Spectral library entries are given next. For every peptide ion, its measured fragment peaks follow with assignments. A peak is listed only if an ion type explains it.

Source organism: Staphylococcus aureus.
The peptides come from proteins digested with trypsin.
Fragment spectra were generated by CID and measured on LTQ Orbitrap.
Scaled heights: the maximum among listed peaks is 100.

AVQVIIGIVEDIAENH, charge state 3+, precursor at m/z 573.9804
399.162|73 "y3"
463.714|39 "y8(2+)"
470.200|100 "y4"
511.325|60 "b5"
548.767|86 "y10(2+)"
605.310|31 "y11(2+)"
624.408|57 "b6"
681.429|25 "b7"
698.311|51 "y6"
711.384|26 "y13(2+)"
775.415|47 "y14(2+)"
794.514|61 "b8"
827.349|22 "y7"
893.575|27 "b9"
Confidence: near certain

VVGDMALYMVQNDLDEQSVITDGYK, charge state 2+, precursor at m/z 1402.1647
583.272|49 "y5"
686.354|10 "b7"
696.356|70 "y6"
795.425|12 "y7"
849.418|22 "b8"
882.458|47 "y8"
962.449|9 "b9-H2O"
980.459|43 "b9"
993.491|9 "y9-NH3"
1010.516|24 "y9"
1061.514|8 "b10-H2O"
1079.527|40 "b10"
1121.546|9 "y10-H2O"
1139.558|42 "y10"
1207.588|27 "b11"
1254.586|64 "y11"
1303.099|8 "y23(2+)"
1321.631|17 "b12"
1367.670|34 "y12"
1436.668|10 "b13"
1482.700|49 "y13"
1531.728|6 "b14-H2O"
1549.744|24 "b14"
1579.710|11 "y14-NH3"
1596.741|100 "y14"
1664.774|24 "b15"
1706.792|19 "y15-H2O"
1707.778|71 "y15-NH3"
1724.801|71 "y15"
1793.815|20 "b16"
1806.849|7 "y16-NH3"
1823.870|61 "y16"
1904.854|8 "b17-NH3"
1921.875|23 "b17"
1937.885|7 "y17-NH3"
1954.912|61 "y17"
Confidence: near certain

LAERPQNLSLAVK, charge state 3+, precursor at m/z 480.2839
157.134|2 "a2"
185.129|4 "b2"
348.196|1 "b6(2+)"
405.217|3 "b7(2+)"
430.303|1 "y4"
453.246|1 "b4-NH3"
461.759|5 "b8(2+)"
517.334|6 "y5"
563.341|5 "y10(2+)"
618.857|3 "y11-H2O(2+)"
619.352|4 "y11-NH3(2+)"
627.862|100 "y11(2+)"
630.417|2 "y6"
654.868|2 "y12-NH3(2+)"
663.380|41 "y12(2+)"
744.461|1 "y7"
Confidence: near certain